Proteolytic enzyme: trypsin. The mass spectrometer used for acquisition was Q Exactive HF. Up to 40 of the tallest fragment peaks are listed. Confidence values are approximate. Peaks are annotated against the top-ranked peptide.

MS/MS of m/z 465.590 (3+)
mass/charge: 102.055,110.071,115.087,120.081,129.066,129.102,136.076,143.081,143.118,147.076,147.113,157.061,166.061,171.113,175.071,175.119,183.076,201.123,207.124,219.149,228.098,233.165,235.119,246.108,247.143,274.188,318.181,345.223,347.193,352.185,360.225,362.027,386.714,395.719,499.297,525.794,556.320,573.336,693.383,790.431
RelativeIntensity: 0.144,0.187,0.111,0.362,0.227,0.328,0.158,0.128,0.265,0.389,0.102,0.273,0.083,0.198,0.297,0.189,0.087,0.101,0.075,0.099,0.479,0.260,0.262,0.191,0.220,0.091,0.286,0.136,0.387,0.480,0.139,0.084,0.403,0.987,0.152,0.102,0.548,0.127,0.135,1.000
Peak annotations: y1 at 175.12, y2 at 274.19, y3 at 345.22, y5 at 499.30, y6 at 556.32, y7 at 693.38, y7^2 at 347.19, y8 at 790.43, y8^2 at 395.72, y10^2 at 525.79, b2 at 175.07, b3 at 246.11, b2-H2O at 157.06, b3-H2O at 228.10, a2 at 147.08, internal-GA at 129.07, internal-AV-CO at 143.12, internal-AV at 171.11, internal-PH-CO at 207.12, internal-VF-CO at 219.15, internal-PH at 235.12, internal-VF at 247.14, internal-AVF at 318.18, internal-VFI at 360.23, immonium H at 110.07, immonium F at 120.08
Proposed sequence: SSAVFIPHGPGAVR (prob. 0.99)
Monoisotopic mass: 1393.7466 Da
Bond coverage: 10 of 13
Measured neutral mass: 1393.748 Da
Order not fixed by the main ion series: F5-I6, P10-G11